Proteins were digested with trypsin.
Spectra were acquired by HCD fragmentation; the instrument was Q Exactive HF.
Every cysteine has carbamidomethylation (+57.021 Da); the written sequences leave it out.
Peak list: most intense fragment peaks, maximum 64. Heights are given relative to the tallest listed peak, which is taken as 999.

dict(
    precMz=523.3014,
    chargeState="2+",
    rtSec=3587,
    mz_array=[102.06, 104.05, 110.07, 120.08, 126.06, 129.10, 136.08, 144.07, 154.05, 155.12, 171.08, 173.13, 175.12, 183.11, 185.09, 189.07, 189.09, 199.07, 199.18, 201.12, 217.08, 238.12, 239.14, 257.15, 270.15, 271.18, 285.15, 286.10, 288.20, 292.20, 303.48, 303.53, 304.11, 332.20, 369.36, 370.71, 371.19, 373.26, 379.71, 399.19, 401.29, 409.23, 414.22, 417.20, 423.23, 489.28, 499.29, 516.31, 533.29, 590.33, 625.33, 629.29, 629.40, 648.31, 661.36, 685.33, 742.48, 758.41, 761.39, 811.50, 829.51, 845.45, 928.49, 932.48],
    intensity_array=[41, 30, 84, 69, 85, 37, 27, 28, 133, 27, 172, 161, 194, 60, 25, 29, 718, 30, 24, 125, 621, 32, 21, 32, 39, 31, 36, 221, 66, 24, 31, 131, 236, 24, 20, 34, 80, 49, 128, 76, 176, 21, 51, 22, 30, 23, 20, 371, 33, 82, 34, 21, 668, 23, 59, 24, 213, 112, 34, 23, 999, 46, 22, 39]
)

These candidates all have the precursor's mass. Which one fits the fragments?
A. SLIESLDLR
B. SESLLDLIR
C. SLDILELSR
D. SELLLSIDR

B, sequence SESLLDLIR.

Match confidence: secure
Explained peaks: 175.12 y1+, 288.20 y2+, 401.29 y3+, 516.31 y4+, 629.40 y5+, 742.48 y6+, 829.51 y7+, 217.08 b2+, 304.11 b3+, 417.20 b4+, 271.18 y2-NH3+, 499.29 y4-NH3+, 811.50 y7-H2O+, 199.07 b2-H2O+, 286.10 b3-H2O+, 399.19 b4-H2O+, 189.09 a2+, 173.13 int. SL-CO, 183.11 int. SL-H2O, 201.12 int. SL, 102.06 E immonium